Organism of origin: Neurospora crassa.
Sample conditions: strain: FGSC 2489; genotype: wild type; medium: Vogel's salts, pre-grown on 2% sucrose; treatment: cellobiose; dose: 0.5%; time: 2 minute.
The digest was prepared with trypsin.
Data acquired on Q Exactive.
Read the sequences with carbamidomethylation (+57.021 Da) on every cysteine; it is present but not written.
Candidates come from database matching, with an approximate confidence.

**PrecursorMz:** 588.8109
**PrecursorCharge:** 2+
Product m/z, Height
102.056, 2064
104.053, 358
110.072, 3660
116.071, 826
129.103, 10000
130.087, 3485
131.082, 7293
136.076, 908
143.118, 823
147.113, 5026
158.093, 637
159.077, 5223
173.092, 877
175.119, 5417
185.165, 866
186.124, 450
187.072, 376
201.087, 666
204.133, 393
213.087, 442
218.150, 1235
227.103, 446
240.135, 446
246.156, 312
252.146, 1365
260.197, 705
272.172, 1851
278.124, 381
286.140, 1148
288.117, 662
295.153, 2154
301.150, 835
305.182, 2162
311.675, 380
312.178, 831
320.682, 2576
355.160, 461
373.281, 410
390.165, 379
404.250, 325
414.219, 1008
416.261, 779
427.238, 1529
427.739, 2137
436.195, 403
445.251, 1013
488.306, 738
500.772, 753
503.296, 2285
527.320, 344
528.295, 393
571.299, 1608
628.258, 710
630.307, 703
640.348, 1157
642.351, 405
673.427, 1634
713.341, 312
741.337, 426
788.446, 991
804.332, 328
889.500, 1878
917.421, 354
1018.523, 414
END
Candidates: {"SAETDGKDLIK": "99%"}
Mods: none
Chemical formula: C49H85N13O20
Mass error: +3.3 ppm
Bonds covered: 8 of 10
Taxon: Neurospora crassa
Precursor neutral mass: 1175.607 Da
Cleavage: one end was not made by the enzyme
Labelled peaks:
m/z 129.103: y1-H2O
m/z 131.082: a2
m/z 159.077: b2
m/z 147.113: y1
m/z 130.087: y1-NH3
m/z 102.056: immonium E
m/z 889.500: y8
m/z 673.427: y6
m/z 445.251: y8++
m/z 788.446: y7
m/z 301.150: int DGK
m/z 500.772: y9-H2O++
m/z 488.306: y4
m/z 260.197: y2
m/z 288.117: b3
m/z 1018.523: y9
m/z 373.281: y3
m/z 917.421: b9
m/z 804.332: b8